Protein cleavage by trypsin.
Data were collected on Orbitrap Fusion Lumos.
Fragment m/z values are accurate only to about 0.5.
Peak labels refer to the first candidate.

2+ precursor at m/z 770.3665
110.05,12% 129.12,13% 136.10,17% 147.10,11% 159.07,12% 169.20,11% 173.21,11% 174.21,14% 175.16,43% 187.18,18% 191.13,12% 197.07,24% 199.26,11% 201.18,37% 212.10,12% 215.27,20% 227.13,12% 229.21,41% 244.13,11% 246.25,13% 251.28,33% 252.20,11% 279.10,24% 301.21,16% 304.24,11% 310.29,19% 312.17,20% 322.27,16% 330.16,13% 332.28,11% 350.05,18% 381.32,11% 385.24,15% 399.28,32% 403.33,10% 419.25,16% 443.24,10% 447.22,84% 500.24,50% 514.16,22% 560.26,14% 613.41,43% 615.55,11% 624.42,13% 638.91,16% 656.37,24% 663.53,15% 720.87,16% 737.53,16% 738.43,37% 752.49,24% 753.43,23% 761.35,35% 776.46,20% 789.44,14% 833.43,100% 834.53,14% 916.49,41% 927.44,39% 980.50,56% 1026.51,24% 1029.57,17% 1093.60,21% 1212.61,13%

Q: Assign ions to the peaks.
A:
175.16,y1 +R
312.17,y2 +H
399.28,y3 +S
500.24,y4 +T
613.41,y5 +L
776.46,y6 +Y
833.43,y7 +G
980.50,y8 +M[Oxidation]
1093.60,y9 +L
656.37,y10++ +W[Dioxidation]
720.87,y11++ +E
229.21,b2 +VE
447.22,b3 +W[Dioxidation]
560.26,b4 +L
927.44,b7 +M[Oxidation]GY
201.18,a2
419.25,a3
761.35,p-H2O++
110.05,immonium H
136.10,immonium Y
834.53,y7 M+1

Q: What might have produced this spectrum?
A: VEW[Dioxidation]LM[Oxidation]GYLTSHR [high]

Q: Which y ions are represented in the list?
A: y1, y2, y3, y4, y5, y6, y7, y8, y9, y10 and y11.